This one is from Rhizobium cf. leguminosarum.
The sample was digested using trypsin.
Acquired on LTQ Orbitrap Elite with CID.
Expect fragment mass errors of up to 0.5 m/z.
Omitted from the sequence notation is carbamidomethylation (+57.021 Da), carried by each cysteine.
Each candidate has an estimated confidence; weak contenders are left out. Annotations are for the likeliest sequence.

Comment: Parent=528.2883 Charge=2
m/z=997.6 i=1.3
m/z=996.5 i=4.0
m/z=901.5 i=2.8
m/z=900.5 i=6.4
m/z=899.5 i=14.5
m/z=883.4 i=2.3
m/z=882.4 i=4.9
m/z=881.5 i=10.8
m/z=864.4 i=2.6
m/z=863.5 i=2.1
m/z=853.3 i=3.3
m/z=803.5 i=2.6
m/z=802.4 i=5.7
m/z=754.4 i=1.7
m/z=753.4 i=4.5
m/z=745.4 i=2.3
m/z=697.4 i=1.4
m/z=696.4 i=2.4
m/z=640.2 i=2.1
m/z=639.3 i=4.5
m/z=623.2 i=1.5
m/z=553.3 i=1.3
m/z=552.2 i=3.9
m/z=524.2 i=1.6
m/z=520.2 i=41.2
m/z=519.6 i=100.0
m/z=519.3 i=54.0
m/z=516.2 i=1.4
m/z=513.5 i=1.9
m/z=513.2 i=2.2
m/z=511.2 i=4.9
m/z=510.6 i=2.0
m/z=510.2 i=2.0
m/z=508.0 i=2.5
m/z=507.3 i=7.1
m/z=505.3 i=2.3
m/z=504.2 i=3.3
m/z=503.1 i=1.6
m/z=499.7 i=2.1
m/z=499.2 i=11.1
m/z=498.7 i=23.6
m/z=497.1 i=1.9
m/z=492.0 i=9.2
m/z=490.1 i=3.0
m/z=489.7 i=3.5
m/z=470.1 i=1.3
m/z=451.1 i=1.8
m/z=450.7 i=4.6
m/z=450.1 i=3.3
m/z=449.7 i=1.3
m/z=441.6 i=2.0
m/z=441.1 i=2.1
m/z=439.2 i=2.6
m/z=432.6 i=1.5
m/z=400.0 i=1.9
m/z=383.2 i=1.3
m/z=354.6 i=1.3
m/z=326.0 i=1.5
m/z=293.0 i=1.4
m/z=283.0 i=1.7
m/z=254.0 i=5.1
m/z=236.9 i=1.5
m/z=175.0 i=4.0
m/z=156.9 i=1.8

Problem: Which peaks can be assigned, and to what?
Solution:
mz,ion
175.0,y1
254.0,b2
439.2,b4
504.2,y5
519.6,prec-18^2
552.2,b5
553.3,b5 isotope
639.3,b6
640.2,b6 isotope
696.4,b7
697.4,b7 isotope
745.4,y7
753.4,b8
754.4,b8 isotope
802.4,y8
803.5,y8 isotope
863.5,b9-18
864.4,b9-17
881.5,b9
899.5,y9
900.5,y9 isotope

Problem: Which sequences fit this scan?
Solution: RPGQLSGGQR, 0.99

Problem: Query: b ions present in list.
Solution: b2, b4, b5, b6, b7, b8 and b9.

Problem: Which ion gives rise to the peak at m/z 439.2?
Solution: The ion observed at m/z 439.2 is b4. It represents the first 4 residues (RPGQ), charge 1+.

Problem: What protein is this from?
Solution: Sugar ABC transporter ATP-binding protein (A4U53_13710, A0A179BZR5, Rhizobium leguminosarum), residues 130 to 139; it is shared, with other genes numbering 56.